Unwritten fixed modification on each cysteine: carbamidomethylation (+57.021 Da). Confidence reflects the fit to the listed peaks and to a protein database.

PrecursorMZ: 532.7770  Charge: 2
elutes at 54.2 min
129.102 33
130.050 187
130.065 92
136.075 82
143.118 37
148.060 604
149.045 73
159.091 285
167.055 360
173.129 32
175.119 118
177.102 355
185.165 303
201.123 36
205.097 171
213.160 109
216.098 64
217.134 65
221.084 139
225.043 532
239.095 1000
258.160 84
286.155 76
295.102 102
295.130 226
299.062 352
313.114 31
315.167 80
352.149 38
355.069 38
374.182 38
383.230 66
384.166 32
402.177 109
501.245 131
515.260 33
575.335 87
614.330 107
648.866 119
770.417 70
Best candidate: VLSGAWVGFE
Confidence in the match: confident
PTMs: none | Chemical formula: C51H73N11O14 | Theoretical neutral mass: 1063.5338 Da | Bonds covered: 5 of 9 | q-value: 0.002 | From protein: Beta-crystallin A4 (CRYBA4, P53673) | Measured neutral mass: 1063.539 Da | Order taken from the database: V1-L2, S3-W6
Annotation:
130.05	y1-H2O
148.06	y1
159.09	imm W
185.17	a2
213.16	b2
216.10	int(SGA)
295.13	y2
352.15	y3
402.18	int(SGAW)
614.33	b6
770.42	b8

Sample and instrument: The sample was taken from Homo sapiens. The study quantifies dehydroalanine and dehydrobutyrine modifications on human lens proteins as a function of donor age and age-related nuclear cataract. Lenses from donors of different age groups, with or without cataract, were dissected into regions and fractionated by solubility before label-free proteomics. Conditions of this sample: material: lens fiber cells; extract: urea-insoluble fraction; lens region: outer nucleus. Digest: trypsin. Fragmentation by HCD; spectra measured on Q Exactive.